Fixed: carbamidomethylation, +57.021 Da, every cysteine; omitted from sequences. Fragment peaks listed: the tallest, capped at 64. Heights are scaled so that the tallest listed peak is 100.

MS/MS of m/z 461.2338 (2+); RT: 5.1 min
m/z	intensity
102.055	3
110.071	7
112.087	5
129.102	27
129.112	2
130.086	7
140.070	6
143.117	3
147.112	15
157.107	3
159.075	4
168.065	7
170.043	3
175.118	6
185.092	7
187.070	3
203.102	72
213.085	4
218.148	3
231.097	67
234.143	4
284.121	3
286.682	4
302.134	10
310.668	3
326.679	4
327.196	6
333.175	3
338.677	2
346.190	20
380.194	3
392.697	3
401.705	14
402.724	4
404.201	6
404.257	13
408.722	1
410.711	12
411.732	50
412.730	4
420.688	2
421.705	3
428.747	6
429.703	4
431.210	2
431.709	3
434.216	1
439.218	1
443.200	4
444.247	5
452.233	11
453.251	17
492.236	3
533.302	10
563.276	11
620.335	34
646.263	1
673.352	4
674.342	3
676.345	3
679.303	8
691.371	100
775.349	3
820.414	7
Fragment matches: y1 +K 147.112, y3 +TR 404.257, y4 +E 533.302, y5 +S 620.335, y5²⁺ 310.668, y6 +A 691.371, y6²⁺ 346.190, y7 +E 820.414, y7²⁺ 410.711, b2 +TE 231.097, b3 +A 302.134, b7 775.349, y1-H2O 129.102, y1-NH3 130.086, y6-NH3 674.342, y7-H2O²⁺ 401.705, b2-H2O 213.085, b3-H2O 284.121, a2 203.102, parent-H2O²⁺ 452.233, int. AS 159.075, Imm-E 102.055, Imm-R-NH3 112.087, Imm-R 129.112
Peptide candidates:
- TEASETRK 99%
Modified residues: none; Elemental formula: C36H64N12O16; Calculated monoisotopic mass: 920.4563 Da; Precursor mass error: -3.6 ppm; Intensity explained: 67%; Backbone bonds with an ion: 6 of 7; Protein's organism: Homo sapiens; Measured neutral mass: 920.453 Da; Order taken from the database: T6-R7

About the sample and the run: The origin of the sample is Homo sapiens. Sample details: material: cell line; strain: 59M. The protease here was trypsin. Which fragmentation method? HCD.